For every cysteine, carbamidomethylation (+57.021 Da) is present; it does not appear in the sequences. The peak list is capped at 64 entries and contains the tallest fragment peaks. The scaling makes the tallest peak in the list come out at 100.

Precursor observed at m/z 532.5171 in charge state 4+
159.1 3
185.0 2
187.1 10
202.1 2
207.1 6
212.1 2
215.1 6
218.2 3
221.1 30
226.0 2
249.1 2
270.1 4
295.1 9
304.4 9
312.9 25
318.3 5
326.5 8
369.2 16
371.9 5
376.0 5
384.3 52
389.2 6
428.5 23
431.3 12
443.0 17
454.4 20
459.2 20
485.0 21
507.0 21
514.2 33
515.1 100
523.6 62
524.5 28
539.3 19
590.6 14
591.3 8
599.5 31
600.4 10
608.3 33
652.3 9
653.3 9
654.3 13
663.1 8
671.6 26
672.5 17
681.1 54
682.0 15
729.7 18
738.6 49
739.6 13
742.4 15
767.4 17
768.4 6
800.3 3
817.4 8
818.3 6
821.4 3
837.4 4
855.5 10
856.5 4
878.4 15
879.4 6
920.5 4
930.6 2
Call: ISHSNIDYQTLLANSDHAK
Chance of being right: 99%
Alternative assignments: none in contention
Modified residues: none; Formula: C91H143N27O32; Calculated monoisotopic mass: 2126.0392 Da; Matched intensity: 35%; Backbone bonds with an ion: 8 of 18; Measured neutral mass: 2126.039 Da; Order not shown by the fragments: I1-N5, Q9-T10, A13-H17, A18-K19
Peak assignments: {"218.2": "y2", "371.9": "y7^2", "384.3": "b7^2", "428.5": "y8^2", "454.4": "y12^3", "485.0": "y9^2", "539.3": "b5", "599.5": "y11^2", "652.3": "b6", "654.3": "y6-NH3", "681.1": "y12^2", "738.6": "y13^2", "742.4": "y7", "767.4": "b7", "768.4": "b7 iso1", "837.4": "y8-H2O", "855.5": "y8", "856.5": "y8 iso1", "930.6": "b8"}

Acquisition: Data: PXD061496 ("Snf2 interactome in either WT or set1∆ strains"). Organism: Saccharomyces cerevisiae. The protease here was trypsin. Tandem mass spectra were obtained on Orbitrap Fusion. Fragment tolerance: 0.5 m/z.